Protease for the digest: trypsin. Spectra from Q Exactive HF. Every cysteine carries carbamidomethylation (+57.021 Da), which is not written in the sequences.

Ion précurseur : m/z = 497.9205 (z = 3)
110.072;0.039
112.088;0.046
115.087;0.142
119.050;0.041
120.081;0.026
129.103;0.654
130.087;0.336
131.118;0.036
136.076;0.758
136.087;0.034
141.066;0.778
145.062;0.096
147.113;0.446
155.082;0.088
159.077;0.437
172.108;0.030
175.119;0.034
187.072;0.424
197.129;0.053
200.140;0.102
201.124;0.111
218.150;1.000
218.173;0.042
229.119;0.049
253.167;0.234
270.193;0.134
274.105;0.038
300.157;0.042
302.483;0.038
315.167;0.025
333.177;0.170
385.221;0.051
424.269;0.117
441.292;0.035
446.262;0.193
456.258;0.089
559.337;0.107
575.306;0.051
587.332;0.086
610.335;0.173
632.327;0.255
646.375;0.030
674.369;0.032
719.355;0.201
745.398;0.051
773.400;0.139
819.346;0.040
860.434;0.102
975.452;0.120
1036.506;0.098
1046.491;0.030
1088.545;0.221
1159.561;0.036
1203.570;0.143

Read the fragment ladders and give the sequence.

A precursor at m/z 497.9205 with charge 3+ means a neutral mass of 1490.740 Da.

Starting from water plus a proton (19.018), the y series reads from the C-terminus:
y1 147.113: +128.095 = K
y2 218.150: +71.037 = A
y3 333.177: +115.027 = D
y4 446.262: +113.085 = L/I
y5 575.306: +129.044 = E
y6 632.327: +57.021 = G
y7 719.355: +87.028 = S
y 1036.506: +317.151 = unidentified residues
What is left from the last y ion to MH+: 455.24 = unidentified residues

b series, reading in from the N-terminus, initial value a proton (1.007):
b 187.072: +186.065 = a gap that could be W, or A + D, or E + G
b 300.157: +113.085 = L/I
b 456.258: +156.101 = R
b 610.335: +154.077 = a gap that could be G + P
b 773.400: +163.065 = Y
b 860.434: +87.034 = S
b 1046.491: +186.057 = a gap that could be A + D, or E + G

The steps fix (186.065 Da)LR(154.077 Da)YSGELDAK, where a mass stands for residues that they leave open. L = Leu or Ile.

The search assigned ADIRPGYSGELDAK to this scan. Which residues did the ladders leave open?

Gap 186.065 -> AD (186.064)
Gap 154.077 -> PG (154.074)
Peptide mass: 1490.737 Da (calculated).

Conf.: high, 99%
Labelled peaks:
m/z 112.088: R-NH3 immonium
m/z 129.103: y1-H2O
m/z 130.087: y1-NH3
m/z 136.076: Y immonium
m/z 145.062: SG internal
m/z 147.113: y1
m/z 155.082: PG internal
m/z 159.077: a2
m/z 187.072: b2
m/z 200.140: y2-H2O
m/z 201.124: y2-NH3
m/z 218.150: y2
m/z 229.119: DI internal
m/z 270.193: IR internal
m/z 274.105: SGE internal
m/z 300.157: b3
m/z 315.167: y3-H2O
m/z 333.177: y3
m/z 385.221: DIR internal
m/z 424.269: IRPG internal
m/z 446.262: y4
m/z 456.258: b4
m/z 575.306: y5
m/z 610.335: b6
m/z 632.327: y6
m/z 719.355: y7
m/z 745.398: a7
m/z 773.400: b7
m/z 860.434: b8
m/z 1036.506: y10
m/z 1046.491: b10